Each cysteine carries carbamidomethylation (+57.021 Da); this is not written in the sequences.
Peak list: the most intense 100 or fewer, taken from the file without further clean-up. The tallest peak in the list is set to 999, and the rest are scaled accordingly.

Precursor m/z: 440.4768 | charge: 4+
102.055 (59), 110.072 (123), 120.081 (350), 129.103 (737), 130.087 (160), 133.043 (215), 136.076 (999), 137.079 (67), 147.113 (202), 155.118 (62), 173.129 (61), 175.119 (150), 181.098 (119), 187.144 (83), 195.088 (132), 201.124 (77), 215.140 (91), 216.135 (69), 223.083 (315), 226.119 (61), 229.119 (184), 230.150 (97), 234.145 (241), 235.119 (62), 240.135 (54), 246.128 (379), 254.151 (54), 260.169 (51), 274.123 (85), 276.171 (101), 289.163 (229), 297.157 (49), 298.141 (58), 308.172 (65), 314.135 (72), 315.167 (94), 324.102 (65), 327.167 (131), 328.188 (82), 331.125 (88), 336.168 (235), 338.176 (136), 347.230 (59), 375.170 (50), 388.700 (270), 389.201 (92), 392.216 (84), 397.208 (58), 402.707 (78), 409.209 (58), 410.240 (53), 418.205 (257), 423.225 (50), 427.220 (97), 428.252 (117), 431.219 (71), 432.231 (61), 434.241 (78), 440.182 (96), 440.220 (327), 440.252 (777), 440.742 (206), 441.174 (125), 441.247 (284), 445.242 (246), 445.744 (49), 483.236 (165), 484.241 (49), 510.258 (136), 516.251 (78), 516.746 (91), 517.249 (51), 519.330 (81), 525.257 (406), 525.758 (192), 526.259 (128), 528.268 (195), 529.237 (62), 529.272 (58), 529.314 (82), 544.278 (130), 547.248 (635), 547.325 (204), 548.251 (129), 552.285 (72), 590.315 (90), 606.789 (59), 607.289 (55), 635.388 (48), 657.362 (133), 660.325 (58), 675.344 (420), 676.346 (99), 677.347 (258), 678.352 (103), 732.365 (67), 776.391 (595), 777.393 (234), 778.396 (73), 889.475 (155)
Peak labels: 102.055 (E immonium); 120.081 (F immonium); 133.043 (C(cam) immonium); 136.076 (Y immonium); 137.079 (Y immonium isotope); 173.129 (SI-CO internal); 175.119 (y_1); 187.144 (LT-CO internal); 201.124 (SI internal); 215.140 (LT internal); 230.150 (TK internal); 246.128 (CL-CO internal); 274.123 (CL internal); 276.171 (b_2); 289.163 (y_3); 324.102 (YC internal); 338.176 (y_6^2); 375.170 (CLT internal); 388.700 (y_7^2); 389.201 (y_7^2 isotope); 418.205 (y_4); 434.241 (b_4); 445.242 (y_8^2); 445.744 (y_8^2 isotope); 516.251 (y_9-H2O^2); 516.746 (y_9-NH3^2); 517.249 (y_9-NH3^2 isotope); 519.330 (a_5); 525.257 (y_9^2); 525.758 (y_9^2 isotope); 526.259 (y_9^2 2nd isotope); 529.237 (y_5-H2O); 529.314 (b_5-H2O); 547.248 (y_5); 547.325 (b_5); 548.251 (y_5 isotope); 606.789 (y_10^2); 607.289 (y_10^2 isotope); 675.344 (y_6); 676.346 (y_6 isotope); 776.391 (y_7); 777.393 (y_7 isotope); 778.396 (y_7 2nd isotope); 889.475 (y_8)
Best candidate: FKASIYCLTKEEGGR 99%
Modified residues: only the fixed ones | Bonds covered: 11 of 14 | Observed mass: 1757.878 Da

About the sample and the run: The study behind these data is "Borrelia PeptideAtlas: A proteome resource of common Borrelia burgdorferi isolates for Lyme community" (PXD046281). Species sampled: Borreliella burgdorferi. Experimental condition: run type: fraction series; strain: B31-5A4; extract: total proteome, high pH reversed-phase fractionation; fraction: fraction 11.